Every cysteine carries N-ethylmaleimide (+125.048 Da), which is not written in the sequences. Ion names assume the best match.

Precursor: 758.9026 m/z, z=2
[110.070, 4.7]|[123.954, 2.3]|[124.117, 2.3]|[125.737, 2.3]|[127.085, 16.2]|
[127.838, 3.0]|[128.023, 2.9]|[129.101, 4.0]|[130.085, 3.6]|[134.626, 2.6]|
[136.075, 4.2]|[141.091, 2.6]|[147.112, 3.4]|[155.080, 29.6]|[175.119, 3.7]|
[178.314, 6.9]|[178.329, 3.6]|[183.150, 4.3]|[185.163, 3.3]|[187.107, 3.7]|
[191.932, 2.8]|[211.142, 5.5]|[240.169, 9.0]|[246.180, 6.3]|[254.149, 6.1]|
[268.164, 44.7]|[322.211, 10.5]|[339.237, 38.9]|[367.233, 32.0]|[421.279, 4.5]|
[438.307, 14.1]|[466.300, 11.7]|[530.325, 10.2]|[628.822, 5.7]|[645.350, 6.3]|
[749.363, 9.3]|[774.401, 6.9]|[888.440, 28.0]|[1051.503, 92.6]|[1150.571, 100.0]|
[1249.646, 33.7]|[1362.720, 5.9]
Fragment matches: y1 = 147.112, y2 = 246.180, y5 = 530.325, y6 = 645.350, y7 = 774.401, y8 = 888.440, y9 = 1051.503, y10 = 1150.571, y11 = 1249.646, y12 = 1362.720, b2 = 155.080, b3 = 268.164, b4 = 367.233, b5 = 466.300, y1-H2O = 129.101, y1-NH3 = 130.085, a2 = 127.085, a3 = 240.169, a4 = 339.237, a5 = 438.307, int. PL-CO = 183.150, int. PL = 211.142, imm. Y = 136.075
Rank 1: GPLVVYNEDNGIVK
Certainty: near certain, 99%
Mods: none | Formula: C68H109N17O22 | Precursor mass error: -1.8 ppm | Bond coverage: 10 of 13 | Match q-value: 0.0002 | Residues whose order the peaks leave open: G1-P2, N10-I12

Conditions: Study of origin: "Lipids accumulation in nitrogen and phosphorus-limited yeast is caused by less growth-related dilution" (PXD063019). Species in the dataset: Yarrowia lipolytica and Rhodotorula toruloides. Sample details: strain: IFO0880; material: cells; method: label-free data-dependent acquisition, Orbitrap Fusion Lumos. Proteins were digested with trypsin. Ion dissociation was performed by HCD.